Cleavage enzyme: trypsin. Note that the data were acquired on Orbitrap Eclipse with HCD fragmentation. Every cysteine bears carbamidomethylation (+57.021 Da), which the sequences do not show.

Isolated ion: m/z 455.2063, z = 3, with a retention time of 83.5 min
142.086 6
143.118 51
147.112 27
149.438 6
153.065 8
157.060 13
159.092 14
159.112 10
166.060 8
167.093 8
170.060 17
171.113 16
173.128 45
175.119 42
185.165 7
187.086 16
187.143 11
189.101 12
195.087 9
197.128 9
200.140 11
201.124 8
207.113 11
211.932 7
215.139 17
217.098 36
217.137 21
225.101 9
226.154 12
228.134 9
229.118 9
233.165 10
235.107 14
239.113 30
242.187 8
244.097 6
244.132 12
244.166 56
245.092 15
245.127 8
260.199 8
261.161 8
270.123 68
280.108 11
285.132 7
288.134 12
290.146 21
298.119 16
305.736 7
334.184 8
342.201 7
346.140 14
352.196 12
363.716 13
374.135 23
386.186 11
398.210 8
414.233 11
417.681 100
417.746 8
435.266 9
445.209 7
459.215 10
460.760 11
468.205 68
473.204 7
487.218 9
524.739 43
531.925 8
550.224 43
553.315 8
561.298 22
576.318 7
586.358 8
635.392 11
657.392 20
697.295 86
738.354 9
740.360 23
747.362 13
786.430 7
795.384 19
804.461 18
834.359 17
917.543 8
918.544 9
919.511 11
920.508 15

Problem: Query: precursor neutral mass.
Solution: A neutral mass of 1362.597 Da follows from (m/z − 1.00728) × 3.

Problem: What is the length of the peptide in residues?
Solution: It has 10 residues.

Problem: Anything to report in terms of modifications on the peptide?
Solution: None.

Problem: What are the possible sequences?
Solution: EWLTHFMEDR
Confidence: very high

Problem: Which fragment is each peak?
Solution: 175.119 -> y1 +R; 290.146 -> y2 +D; 550.224 -> y4 +ME; 697.295 -> y5 +F; 834.359 -> y6 +H; 417.681 -> y6^2; 468.205 -> y7^2 +T; 298.119 -> b2-H2O; 288.134 -> a2; 334.184 -> internal LTH-H2O; 352.196 -> internal LTH; 159.092 -> immonium W

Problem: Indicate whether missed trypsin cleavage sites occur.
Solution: There are none.